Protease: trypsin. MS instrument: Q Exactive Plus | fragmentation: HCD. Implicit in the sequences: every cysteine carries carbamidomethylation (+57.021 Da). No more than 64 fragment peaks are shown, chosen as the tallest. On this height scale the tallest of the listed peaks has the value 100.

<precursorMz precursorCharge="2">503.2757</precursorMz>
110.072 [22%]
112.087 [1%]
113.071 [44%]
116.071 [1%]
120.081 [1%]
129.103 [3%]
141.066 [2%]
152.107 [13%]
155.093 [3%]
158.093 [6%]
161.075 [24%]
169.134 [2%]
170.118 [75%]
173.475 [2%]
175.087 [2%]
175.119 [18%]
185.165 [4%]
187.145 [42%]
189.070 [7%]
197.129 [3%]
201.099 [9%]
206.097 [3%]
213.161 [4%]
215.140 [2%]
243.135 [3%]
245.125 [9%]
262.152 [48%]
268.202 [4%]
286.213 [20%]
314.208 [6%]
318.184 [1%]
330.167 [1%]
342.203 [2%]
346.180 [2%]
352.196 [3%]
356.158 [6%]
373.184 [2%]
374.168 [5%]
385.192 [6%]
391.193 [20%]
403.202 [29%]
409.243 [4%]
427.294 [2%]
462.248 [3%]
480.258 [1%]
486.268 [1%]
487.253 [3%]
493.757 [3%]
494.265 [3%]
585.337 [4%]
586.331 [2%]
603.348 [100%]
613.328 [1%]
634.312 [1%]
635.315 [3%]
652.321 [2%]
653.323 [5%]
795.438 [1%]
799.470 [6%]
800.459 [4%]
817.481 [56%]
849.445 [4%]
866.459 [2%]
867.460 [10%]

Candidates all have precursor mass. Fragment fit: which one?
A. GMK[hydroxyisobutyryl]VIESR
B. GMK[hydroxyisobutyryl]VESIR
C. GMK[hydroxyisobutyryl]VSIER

The answer is GMK[hydroxyisobutyryl]VIESR, option A.

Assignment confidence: 0.90
Ion assignments:
112.087  imm(R-NH3)
158.093  y1-NH3
161.075  a2
175.119  y1
185.165  int. VI-CO
189.070  b2
213.161  int. VI
215.140  int. IE-CO
243.135  int. IE
245.125  y2-NH3
262.152  y2
286.213  int. K[hydroxyisobutyryl]V-CO
314.208  int. K[hydroxyisobutyryl]V
318.184  int. MK[hydroxyisobutyryl]-CO
330.167  int. IES
342.203  int. VIE
346.180  int. MK[hydroxyisobutyryl]
373.184  y3-H2O
374.168  y3-NH3
385.192  b3-H2O
391.193  y3
403.202  b3
409.243  y6 2+
427.294  int. K[hydroxyisobutyryl]VI
486.268  y4-H2O
487.253  y4-NH3
494.265  precursor-H2O 2+
585.337  y5-H2O
603.348  y5
799.470  y6-H2O
800.459  y6-NH3
817.481  y6